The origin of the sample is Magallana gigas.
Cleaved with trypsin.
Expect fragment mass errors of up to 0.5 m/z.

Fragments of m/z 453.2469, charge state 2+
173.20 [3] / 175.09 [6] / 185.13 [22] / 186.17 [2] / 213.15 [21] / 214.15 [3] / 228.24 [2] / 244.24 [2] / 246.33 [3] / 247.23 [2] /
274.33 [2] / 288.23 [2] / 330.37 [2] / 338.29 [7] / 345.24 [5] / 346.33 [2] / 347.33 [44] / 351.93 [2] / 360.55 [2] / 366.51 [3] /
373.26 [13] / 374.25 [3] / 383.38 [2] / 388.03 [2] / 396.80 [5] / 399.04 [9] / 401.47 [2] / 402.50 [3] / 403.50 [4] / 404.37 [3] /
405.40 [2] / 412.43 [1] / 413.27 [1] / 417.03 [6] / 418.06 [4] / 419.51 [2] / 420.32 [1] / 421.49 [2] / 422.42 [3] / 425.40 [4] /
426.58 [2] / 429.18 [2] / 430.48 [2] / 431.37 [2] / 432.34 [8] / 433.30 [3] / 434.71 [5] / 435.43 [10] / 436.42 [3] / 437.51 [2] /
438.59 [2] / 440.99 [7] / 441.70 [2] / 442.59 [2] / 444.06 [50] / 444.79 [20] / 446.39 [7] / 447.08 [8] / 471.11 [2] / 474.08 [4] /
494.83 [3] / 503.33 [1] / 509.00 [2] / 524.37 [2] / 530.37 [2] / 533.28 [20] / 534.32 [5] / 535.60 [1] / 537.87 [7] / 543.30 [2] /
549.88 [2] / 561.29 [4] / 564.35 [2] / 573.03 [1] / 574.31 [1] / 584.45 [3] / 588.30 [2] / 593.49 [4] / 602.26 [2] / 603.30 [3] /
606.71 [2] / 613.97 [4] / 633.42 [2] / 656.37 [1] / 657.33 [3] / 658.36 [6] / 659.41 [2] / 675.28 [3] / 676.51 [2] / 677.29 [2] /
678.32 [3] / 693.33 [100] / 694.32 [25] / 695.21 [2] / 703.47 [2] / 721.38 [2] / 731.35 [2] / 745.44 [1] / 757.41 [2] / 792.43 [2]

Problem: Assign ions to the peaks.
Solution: {"y1": 175.09, "y4": 432.34, "y5": 533.28, "y6": 693.33, "y6++": 347.33, "b2": 213.15, "b3": 373.26, "b5": 561.29, "y6-H2O": 675.28, "b5-H2O": 543.30, "a2": 185.13, "precursor-H2O++": 444.06, "b3 13C": 374.25, "y4 13C": 433.30, "y5 13C": 534.32, "y6 13C": 694.32}

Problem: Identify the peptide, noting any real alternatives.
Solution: LVC[+57.0215]TSAVR
Match confidence: very high

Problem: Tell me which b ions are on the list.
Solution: b2, b3 and b5.

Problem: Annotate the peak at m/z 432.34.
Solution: The ion y4 accounts for m/z 432.34: the last 4 residues (SAVR), charge 1+.